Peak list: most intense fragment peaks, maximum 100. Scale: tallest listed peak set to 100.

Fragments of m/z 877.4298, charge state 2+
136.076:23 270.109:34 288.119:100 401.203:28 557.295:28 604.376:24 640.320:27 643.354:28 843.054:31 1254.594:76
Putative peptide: (fo)-TTGLVGLAVC(cam)DTPHER (prob. 0.35)
Assigned peaks: 1254.594 [y11], 288.119 [b3], 401.203 [b4], 557.295 [b6], 270.109 [b3-H2O]

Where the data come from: Sample species: Mus musculus. The study examines homozygous knock-in mice carrying the myofibrillar myopathy-associated filamin C p.W2711X truncation to uncover mechanisms of sarcomeric lesion formation. Type I and type II fibers were laser-microdissected from soleus muscle of homozygous and wild-type mice and compared by label-free spectral-counting proteomics. Recorded for this sample: material: soleus muscle fiber sarcoplasm, laser-microdissected; extract: tryptic digest. Cleavage enzyme: trypsin. Acquired on Q Exactive.